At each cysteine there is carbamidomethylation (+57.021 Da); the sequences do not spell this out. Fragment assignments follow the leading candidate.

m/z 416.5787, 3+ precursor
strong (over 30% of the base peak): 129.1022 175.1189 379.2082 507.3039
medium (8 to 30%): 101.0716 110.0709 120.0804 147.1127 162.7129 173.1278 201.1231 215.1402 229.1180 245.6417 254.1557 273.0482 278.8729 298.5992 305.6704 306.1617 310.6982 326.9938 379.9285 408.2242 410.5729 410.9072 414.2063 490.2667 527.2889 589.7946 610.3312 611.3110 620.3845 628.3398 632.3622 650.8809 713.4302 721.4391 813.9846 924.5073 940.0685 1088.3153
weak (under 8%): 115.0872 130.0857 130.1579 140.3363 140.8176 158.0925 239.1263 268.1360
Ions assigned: 101.0716 a1, 120.0804 F immonium, 158.0925 y1-NH3, 175.1189 y1, 215.1402 int. IT, 245.6417 y4-NH3^2, 254.1557 y4^2, 268.1360 b2-NH3, 305.6704 b5-H2O^2, 306.1617 b5-NH3^2, 310.6982 y5^2, 379.2082 y3, 410.5729 precursor-H2O^3, 410.9072 precursor-NH3^3, 414.2063 b3, 507.3039 y4, 527.2889 b4, 610.3312 b5-H2O, 611.3110 b5-NH3, 620.3845 y5, 628.3398 b5, 721.4391 y6
Putative peptide: QREITLKGFR
Estimated probability: 0.99
PTMs: none
Matched intensity: 54%
Bond coverage: 6 of 9
Observed mass: 1246.714 Da

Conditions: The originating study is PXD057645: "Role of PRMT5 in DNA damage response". In terms of species, the sample is from Homo sapiens. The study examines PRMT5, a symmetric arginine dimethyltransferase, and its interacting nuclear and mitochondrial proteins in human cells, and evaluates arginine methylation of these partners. Digestion was done with trypsin. The instrument was Orbitrap Exploris 240, and the fragmentation method was HCD.